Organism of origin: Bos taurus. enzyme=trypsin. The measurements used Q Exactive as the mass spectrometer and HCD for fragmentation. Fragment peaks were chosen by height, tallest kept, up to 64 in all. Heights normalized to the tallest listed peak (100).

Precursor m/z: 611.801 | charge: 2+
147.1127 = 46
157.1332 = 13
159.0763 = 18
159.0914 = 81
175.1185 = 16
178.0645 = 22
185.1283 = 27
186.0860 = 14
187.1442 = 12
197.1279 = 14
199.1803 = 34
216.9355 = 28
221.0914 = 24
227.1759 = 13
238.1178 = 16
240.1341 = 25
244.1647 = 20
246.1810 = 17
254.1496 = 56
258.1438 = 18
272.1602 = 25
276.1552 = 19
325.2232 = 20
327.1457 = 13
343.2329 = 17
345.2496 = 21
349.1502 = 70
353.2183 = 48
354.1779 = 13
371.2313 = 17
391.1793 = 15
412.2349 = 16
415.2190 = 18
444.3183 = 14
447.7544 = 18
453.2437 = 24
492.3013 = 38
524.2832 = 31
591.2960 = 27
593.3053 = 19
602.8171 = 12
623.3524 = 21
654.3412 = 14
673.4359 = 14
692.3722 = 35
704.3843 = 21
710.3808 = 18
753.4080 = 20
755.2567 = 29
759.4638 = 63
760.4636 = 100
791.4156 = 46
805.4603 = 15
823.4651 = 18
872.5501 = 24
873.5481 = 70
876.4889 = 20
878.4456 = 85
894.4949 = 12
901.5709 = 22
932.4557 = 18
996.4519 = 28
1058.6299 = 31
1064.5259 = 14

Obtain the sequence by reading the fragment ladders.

The precursor is at m/z 611.801, its charge is 2+, and its neutral mass is 1221.587 Da.

y series, C-terminal residue first, counted from water plus a proton (19.018):
y1 147.1127: +128.0949 = K
y2 276.1552: +129.0425 = E
y3 391.1793: +115.0241 = D
y5 591.2960: +200.1167 = tentatively L/I + S, or T + V, order unknown
y6 704.3843: +113.0883 = L/I
y7 791.4156: +87.0313 = S
y8 878.4456: +87.0300 = S
y9 1064.5259: +186.0803 = W
Last y -> MH+ (whole peptide): 158.07 = tentatively A + S, or G + T, order unknown

So far the sequence reads <158.07>WSSL<200.1167>DEK, with masses in place of the unread parts. Each L may be isoleucine.

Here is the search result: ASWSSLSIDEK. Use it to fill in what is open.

AS weighs 158.069, for the gap of 158.07.
SI weighs 200.116, for the gap of 200.1167.
Total: 1221.588 Da calculated, 1221.587 Da from the precursor.

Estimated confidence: 0.99
Peak identities:
ion	m/z
y1	147.11
b2	159.08
imm W	159.09
y2-H2O	258.14
y2	276.16
b3-H2O	327.15
y3	391.18
y5	591.30
y6	704.38
y7	791.42
y8	878.45
y9	1064.53
Probable second peptide in the scan: YGQISEVVVVK, 2+, precursor 610.85. Ions: b2 221.09, y2 246.18, y3 345.25, b3 349.15, y4 444.32, y7 759.46, y8 872.55